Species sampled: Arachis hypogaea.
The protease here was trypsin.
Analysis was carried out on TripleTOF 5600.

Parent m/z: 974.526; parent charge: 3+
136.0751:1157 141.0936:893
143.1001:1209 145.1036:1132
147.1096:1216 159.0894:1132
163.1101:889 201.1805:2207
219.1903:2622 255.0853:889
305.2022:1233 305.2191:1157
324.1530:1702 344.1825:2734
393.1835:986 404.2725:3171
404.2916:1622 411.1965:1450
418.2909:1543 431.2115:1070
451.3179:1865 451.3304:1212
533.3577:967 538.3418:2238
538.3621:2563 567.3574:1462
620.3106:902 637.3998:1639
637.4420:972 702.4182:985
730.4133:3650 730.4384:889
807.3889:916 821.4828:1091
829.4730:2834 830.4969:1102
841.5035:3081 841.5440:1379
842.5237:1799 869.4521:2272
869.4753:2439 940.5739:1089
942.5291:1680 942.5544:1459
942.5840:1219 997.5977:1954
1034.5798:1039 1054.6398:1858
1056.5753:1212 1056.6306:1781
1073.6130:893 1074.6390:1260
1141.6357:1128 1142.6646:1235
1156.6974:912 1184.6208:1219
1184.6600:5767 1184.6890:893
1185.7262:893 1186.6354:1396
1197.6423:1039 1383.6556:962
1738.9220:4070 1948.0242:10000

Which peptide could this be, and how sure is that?
1. [+304.2054]-VYYVLNQPPESWSGGVGFVSK[+304.2054] - 0.99

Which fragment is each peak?
- y1, 451.3179
- y2, 538.3418
- y5, 841.5035
- y6, 940.5739
- y7, 997.5977
- y9, 1141.6357
- y14++, 869.4521
- b3, 730.4133
- b4, 829.4730
- b5, 942.5544
- b7, 1184.6600
- a3, 702.4182
- internal PPE, 324.1530
- Imm-Y, 136.0751
- Imm-W, 159.0894

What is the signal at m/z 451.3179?
That peak, m/z 451.3179, is y1: the last residue (K), charge 1+.

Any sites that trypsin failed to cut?
No missed cleavages.

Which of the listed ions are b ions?
b3, b4, b5 and b7.